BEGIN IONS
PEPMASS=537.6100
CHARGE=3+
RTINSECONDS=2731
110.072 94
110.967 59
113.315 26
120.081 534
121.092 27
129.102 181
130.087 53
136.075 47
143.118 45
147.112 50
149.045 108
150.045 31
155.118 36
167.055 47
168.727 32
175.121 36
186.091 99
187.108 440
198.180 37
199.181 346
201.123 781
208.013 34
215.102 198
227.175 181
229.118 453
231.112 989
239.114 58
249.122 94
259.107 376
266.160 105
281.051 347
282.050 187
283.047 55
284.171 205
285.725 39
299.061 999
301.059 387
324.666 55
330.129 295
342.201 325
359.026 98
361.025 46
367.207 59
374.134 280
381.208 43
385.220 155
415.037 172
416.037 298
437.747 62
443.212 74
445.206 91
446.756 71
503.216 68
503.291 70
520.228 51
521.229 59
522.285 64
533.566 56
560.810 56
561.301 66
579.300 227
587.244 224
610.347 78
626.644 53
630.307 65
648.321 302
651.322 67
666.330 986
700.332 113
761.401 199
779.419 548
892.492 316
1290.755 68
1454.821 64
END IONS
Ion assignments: 110.072 (immonium H), 120.081 (immonium F), 129.102 (y1-H2O), 130.087 (y1-NH3), 147.112 (y1), 249.122 (a2), 259.107 (b2-H2O), 266.160 (y2-H2O), 284.171 (y2), 324.666 (y6-H2O^2+), 330.129 (internal DVD), 342.201 (internal DIL), 367.207 (y3-H2O), 374.134 (b3-H2O), 381.208 (y7-H2O^2+), 385.220 (y3), 437.747 (y8-H2O^2+), 443.212 (internal DVDI), 446.756 (y8^2+), 503.291 (y9^2+), 522.285 (y4), 560.810 (y10^2+), 579.300 (y5), 610.347 (y11^2+), 648.321 (y6-H2O), 666.330 (y6), 761.401 (y7-H2O), 779.419 (y7), 892.492 (y8)
Top candidate: Q[+0.9840]FDVDILISGHTHK, 0.85; else QFDVDILISGHTHK selected as M+1, 0.15
The extra dalton could be deamidation or an isotope peak.
Modified residues: deamidation on Q1
Elemental formula: C72H111N19O23
Theoretical neutral mass: 1609.8100 Da
Precursor error: -1.1 ppm
Bond coverage: 11 of 13
Protein's organism: Homo sapiens
Order not fixed by the main ion series: Q1-D3

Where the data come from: The sample derives from Homo sapiens. Peptides were produced with trypsin as the protease. Fragmented using HCD.